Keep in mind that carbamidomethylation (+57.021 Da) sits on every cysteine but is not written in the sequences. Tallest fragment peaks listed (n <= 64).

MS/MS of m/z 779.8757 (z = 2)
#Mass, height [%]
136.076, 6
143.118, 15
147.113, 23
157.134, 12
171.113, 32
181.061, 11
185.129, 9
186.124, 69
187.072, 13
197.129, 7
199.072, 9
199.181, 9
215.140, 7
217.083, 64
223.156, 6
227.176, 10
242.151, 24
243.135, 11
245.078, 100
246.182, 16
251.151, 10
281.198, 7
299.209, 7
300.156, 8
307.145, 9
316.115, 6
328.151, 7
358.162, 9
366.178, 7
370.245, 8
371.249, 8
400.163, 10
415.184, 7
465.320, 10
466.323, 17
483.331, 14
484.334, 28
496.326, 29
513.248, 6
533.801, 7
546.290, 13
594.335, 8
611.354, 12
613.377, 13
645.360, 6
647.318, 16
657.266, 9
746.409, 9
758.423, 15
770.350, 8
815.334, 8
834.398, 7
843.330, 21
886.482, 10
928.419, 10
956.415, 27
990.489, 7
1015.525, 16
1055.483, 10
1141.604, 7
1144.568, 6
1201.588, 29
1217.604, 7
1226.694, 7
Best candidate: DELGEEQFDHIVK (weak) or DEIGEEQFDHIVK (weak)
Precursor neutral mass: 1557.737 Da
Peak assignments, assuming the first: 147.113 (y1), 217.083 (a2), 245.078 (b2), 246.182 (y2), 300.156 (int. ELG), 316.115 (int. GEE), 358.162 (b3), 366.178 (int. DHI), 400.163 (int. FDH), 415.184 (b4), 496.326 (y4), 513.248 (int. FDHI), 611.354 (y5), 758.423 (y6), 886.482 (y7), 1015.525 (y8), 1144.568 (y9), 1201.588 (y10)

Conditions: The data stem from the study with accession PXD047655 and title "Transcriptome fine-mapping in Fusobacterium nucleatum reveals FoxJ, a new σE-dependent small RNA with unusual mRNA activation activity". The material is from Fusobacterium nucleatum subsp. nucleatum ATCC 23726. Recorded for this sample: strain: ATCC 23726; material: cells; genome: NZ_CP028109.1. Proteins were digested with trypsin. Spectra were recorded on Orbitrap Fusion using HCD fragmentation.